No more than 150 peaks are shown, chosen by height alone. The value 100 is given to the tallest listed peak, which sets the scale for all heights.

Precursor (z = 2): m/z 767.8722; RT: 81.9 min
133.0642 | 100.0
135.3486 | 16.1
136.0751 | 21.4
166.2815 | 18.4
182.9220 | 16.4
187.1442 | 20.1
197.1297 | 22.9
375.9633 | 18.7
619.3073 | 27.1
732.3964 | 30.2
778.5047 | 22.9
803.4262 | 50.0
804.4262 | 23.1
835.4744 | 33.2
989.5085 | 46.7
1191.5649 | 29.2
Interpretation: ITESDWALTDVER
Reliability: 90%
Also possible: none found
Mods: none | Calculated monoisotopic mass: 1533.7311 Da | Explained intensity: 50%
What each peak is: 187.1442 a2, 197.1297 b2-H2O, 619.3073 y5, 732.3964 y6, 803.4262 y7, 804.4262 y7 iso1, 989.5085 y8, 1191.5649 y10

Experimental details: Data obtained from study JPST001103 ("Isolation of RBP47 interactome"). In terms of species, the sample is from Arabidopsis thaliana. The sample: material: leaf; extract: anti-GFP immunoprecipitate, on-bead tryptic digest. The sample was digested using trypsin. The instrument used was LTQ Orbitrap.